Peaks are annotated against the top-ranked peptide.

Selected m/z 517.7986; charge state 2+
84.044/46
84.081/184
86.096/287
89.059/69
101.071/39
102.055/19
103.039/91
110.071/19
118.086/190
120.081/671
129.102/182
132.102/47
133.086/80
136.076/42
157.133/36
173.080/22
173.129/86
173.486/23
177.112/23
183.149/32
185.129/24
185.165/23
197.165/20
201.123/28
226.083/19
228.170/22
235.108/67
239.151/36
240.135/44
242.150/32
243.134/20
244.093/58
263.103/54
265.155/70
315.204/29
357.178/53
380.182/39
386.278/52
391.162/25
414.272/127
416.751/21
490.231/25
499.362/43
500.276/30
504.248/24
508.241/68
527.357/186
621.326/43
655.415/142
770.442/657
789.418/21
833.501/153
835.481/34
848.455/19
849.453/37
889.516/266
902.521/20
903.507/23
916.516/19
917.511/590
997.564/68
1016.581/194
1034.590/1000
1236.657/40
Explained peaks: 84.044 = immonium Q-NH3; 84.081 = immonium K-NH3; 86.096 = immonium L/I; 101.071 = immonium Q; 118.086 = y1; 120.081 = immonium F; 228.170 = b2; 235.108 = internal DF-CO; 242.150 = internal IQ; 244.093 = internal QD; 263.103 = internal DF; 265.155 = y2; 315.204 = b3; 357.178 = internal IQD; 380.182 = y3; 386.278 = a4; 391.162 = internal QDF; 414.272 = b4; 490.231 = y4-H2O; 499.362 = a5; 504.248 = internal IQDF; 508.241 = y4; 527.357 = b5; 621.326 = y5; 655.415 = b6; 770.442 = b7; 789.418 = y7-H2O; 889.516 = a8; 917.511 = b8; 1034.590 = prec
Peptide: KVSVIQDFV
P(correct): 99%
Elemental formula: C48H79N11O14
Theoretical neutral mass: 1033.5808 Da
Cleavages seen: 7 of 8
From protein: CGG triplet repeat-binding protein 1 (CGGBP1, Q9UFW8)
Neutral mass: 1033.583 Da

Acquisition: The sample was taken from Homo sapiens. Recorded for this sample: run type: fraction series; strain: SK-N-MC expressing HLA-A*02:01; material: cells; health: Ewing sarcoma; treatment: untreated; extract: HLA class I peptides (bb7.2 immunoprecipitation); fraction: 7. The peptides under study were measured in the absence of a protease digestion step. The data come from Orbitrap Fusion.